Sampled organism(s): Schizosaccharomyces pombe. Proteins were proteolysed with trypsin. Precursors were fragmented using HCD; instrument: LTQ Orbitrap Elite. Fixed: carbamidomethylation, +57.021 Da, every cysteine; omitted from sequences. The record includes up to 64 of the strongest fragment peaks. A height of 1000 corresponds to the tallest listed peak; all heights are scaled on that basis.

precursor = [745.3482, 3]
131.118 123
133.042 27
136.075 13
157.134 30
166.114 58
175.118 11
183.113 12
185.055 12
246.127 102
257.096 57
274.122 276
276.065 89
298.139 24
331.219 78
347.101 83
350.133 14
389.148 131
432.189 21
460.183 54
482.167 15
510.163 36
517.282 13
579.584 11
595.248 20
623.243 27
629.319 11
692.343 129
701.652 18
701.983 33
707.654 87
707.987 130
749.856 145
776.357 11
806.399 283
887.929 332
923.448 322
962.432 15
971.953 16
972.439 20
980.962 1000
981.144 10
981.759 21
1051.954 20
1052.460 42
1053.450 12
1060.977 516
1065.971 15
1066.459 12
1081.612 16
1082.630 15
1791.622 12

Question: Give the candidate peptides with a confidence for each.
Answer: ICDAYLDQYLWFEADRR (0.99)

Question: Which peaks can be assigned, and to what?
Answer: 175.12 -> y1; 331.22 -> y2; 166.11 -> y2 2+; 517.28 -> y4; 692.34 -> y10 2+; 749.86 -> y11 2+; 806.40 -> y12 2+; 887.93 -> y13 2+; 923.45 -> y14 2+; 980.96 -> y15 2+; 1060.98 -> y16 2+; 707.65 -> y16 3+; 274.12 -> b2; 389.15 -> b3; 460.18 -> b4; 623.24 -> b5; 971.95 -> y15-H2O 2+; 972.44 -> y15-NH3 2+; 1052.46 -> y16-NH3 2+; 246.13 -> a2; 432.19 -> a4; 276.07 -> int. CD; 347.10 -> int. CDA; 350.13 -> int. DAY; 510.16 -> int. CDAY; 133.04 -> immonium C(cam); 136.08 -> immonium Y; 707.99 -> y16 3+ 13C